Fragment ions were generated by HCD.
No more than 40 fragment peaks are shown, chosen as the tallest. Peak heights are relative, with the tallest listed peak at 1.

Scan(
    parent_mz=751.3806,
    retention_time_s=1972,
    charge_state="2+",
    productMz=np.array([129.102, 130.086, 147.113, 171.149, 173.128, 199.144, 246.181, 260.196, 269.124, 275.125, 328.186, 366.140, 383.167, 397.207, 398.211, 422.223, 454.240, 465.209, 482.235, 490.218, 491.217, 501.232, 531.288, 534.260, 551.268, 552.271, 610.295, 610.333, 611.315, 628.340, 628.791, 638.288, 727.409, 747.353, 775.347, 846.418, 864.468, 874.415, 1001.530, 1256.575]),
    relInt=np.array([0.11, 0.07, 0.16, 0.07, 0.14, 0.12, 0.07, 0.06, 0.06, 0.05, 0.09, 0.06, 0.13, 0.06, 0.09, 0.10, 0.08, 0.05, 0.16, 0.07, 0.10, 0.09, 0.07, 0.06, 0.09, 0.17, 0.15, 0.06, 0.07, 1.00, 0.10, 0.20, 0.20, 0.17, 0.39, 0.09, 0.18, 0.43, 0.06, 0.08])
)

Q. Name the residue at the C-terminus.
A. That is lysine (K).

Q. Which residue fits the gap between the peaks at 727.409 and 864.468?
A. Here the gap is 137.059, a match for histidine (H) with its residue mass of 137.059.

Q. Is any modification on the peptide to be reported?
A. Nope.

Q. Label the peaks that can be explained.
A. 147.113 y1, 246.181 y2, 531.288 y6, 628.340 y7, 727.409 y8, 864.468 y9, 1001.530 y10, 501.232 b5, 638.288 b6, 775.347 b7, 874.415 b8, 1256.575 b13, 628.791 b13 2+, 129.102 y1-H2O, 130.086 y1-NH3, 611.315 y7-NH3, 173.128 a2, 610.295 a6, 747.353 a7, 846.418 a8, 269.124 internal PGGG, 275.125 internal HH, 383.167 internal PGGGN, 482.235 internal PGGGNV

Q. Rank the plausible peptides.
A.
1. SLDNAHHVPGGGNVK: confident, 99%

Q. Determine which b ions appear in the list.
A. b5, b6, b7, b8 and b13.

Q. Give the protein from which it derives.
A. Microtubule-associated protein 2 (MAP2, P11137), residues 1742 to 1756.

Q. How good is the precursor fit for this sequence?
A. The expected m/z is 751.3789, making the error +2.2 ppm.